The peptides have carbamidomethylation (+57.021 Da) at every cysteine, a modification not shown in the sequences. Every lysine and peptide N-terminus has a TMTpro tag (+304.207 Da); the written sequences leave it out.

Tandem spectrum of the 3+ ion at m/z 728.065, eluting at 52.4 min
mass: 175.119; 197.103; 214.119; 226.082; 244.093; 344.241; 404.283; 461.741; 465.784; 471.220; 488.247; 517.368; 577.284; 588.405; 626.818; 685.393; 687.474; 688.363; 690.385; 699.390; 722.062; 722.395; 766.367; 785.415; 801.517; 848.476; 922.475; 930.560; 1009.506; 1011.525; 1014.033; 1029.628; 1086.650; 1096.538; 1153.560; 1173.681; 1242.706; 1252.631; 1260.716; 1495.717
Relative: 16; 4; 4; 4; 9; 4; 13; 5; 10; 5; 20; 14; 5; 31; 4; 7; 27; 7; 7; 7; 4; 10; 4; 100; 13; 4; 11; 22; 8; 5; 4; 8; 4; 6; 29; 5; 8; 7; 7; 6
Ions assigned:
  785.415 y7
  588.405 b3
  1153.560 y11
  687.474 b4
  930.560 b6
  488.247 y4
  175.119 y1
  517.368 b2
  404.283 b1
  801.517 b5
  922.475 y8
  722.395 precursor-NH3³⁺
  244.093 internal NE
  1242.706 b10-H2O
  1029.628 b7
  1009.506 y9
  688.363 y6
  690.385 b11-H2O²⁺
  1252.631 y12
  1260.716 b10
  699.390 b11²⁺
  1096.538 y10
  1495.717 y14
  461.741 y8²⁺
  1173.681 b9
  577.284 y11²⁺
  471.220 y4-NH3
  1086.650 b8
  626.818 y12²⁺
  226.082 internal NE-H2O
  214.119 internal VN
  722.062 precursor-H2O³⁺
Likeliest peptide: VIAVNEVGSSHPSLPSER
Match probability: 0.99
Formula: C88[13C]7H157N25[15N]2O31; Monoisotopic mass: 2181.1714 Da; Explained intensity: 91%; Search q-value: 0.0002; Species: Mus musculus

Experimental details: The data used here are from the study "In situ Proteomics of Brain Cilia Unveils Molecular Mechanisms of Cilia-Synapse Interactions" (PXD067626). Sample organism: Mus musculus. Enzyme: trypsin. The experiment used HCD for fragmentation.